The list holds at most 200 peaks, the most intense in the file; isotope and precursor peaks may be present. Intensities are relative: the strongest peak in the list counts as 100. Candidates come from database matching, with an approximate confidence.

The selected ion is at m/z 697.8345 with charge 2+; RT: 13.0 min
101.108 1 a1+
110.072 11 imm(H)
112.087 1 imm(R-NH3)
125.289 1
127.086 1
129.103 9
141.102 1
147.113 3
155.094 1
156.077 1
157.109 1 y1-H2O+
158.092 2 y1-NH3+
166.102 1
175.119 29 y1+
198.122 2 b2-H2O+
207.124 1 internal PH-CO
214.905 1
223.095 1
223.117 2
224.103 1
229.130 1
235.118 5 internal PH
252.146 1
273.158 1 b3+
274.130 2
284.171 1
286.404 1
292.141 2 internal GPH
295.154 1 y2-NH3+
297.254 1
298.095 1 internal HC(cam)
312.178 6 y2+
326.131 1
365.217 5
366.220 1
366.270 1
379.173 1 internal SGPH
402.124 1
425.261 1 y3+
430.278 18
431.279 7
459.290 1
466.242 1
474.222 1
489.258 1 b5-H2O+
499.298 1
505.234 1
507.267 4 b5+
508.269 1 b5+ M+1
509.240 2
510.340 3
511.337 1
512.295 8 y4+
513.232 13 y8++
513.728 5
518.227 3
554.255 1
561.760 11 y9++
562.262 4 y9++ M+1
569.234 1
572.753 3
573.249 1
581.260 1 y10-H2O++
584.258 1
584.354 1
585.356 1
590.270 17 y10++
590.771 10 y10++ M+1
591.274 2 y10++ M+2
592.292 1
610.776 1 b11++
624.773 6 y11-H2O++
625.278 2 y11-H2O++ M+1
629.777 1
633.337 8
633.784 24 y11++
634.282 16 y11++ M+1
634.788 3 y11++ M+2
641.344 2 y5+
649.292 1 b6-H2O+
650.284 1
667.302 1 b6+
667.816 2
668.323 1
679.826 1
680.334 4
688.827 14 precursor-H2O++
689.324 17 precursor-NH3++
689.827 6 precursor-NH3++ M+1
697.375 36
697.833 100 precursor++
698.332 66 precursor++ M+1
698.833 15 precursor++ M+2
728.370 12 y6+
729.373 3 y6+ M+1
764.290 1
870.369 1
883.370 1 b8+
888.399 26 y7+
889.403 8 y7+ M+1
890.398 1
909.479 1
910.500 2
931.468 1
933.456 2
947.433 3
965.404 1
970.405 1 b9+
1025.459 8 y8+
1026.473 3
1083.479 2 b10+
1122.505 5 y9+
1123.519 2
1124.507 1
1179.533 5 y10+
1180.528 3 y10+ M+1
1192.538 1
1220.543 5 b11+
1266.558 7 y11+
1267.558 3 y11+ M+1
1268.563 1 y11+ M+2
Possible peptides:
  KSGPHC(cam)SESIHR: 0.99
Formula: C56H91N21O19S
Theoretical neutral mass: 1393.6521 Da
Precursor mass error: +1.7 ppm
Bonds covered: 11 of 11
Protein: Lysosomal Pro-X carboxypeptidase (PRCP, P42785)
Measured neutral mass: 1393.654 Da

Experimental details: The biological source of the sample is Homo sapiens. Conditions of this sample: material: liver tissue; method: LC-MS/MS, Q Exactive HF. Proteolytic enzyme: trypsin. Method used for fragmentation: HCD.